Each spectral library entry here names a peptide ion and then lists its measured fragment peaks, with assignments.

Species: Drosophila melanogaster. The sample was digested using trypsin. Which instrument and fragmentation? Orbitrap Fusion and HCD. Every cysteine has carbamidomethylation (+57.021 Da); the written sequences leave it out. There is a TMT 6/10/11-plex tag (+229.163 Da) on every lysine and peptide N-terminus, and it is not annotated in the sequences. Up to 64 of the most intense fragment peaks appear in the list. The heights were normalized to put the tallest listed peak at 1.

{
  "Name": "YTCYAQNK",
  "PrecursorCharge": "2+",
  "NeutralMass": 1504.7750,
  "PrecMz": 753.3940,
  "peak_list": [[1504.1975, 0.05], [1351.6641, 0.13], [1350.6628, 0.13], [1348.6604, 0.23], [1347.6537, 0.22], [1330.6307, 0.09], [1316.2773, 0.04], [1276.6226, 0.05], [1148.5188, 0.05], [1131.4956, 0.09], [1130.5112, 0.08, "b7"], [1113.5553, 0.15, "y7"], [1016.4717, 0.13, "b6"], [1012.5076, 0.09, "y6"], [888.4139, 0.11, "b5"], [860.4213, 0.05, "a5"], [854.3828, 0.04], [852.4777, 0.12, "y5"], [817.3757, 0.15, "b4"], [789.3807, 0.12, "a4"], [731.3795, 0.04], [689.4134, 0.18, "y4"], [654.3097, 0.23, "b3"], [626.3166, 0.12, "a3"], [622.4858, 0.04], [618.3768, 0.14, "y3"], [610.2845, 0.06], [540.4261, 0.04], [494.2802, 0.08, "b2"], [490.3187, 0.20, "y2"], [473.2905, 0.07, "y2-17"], [466.2855, 0.05, "a2"], [393.2332, 0.31, "b1"], [376.2747, 0.20, "y1"], [365.2385, 0.19, "a1"], [241.9319, 0.04], [230.1696, 1.00, "cleaved tag"], [227.9662, 0.05], [227.9563, 0.11], [209.2115, 0.04], [197.0186, 0.04], [190.9532, 0.04], [188.1595, 0.09], [182.1996, 0.04], [181.0881, 0.04], [176.1589, 0.04], [173.1492, 0.05], [155.4365, 0.04], [154.3206, 0.03], [145.1162, 0.04], [134.3351, 0.04], [133.6232, 0.04], [116.1589, 0.04], [115.5377, 0.05]]
}
Assignment confidence: 99%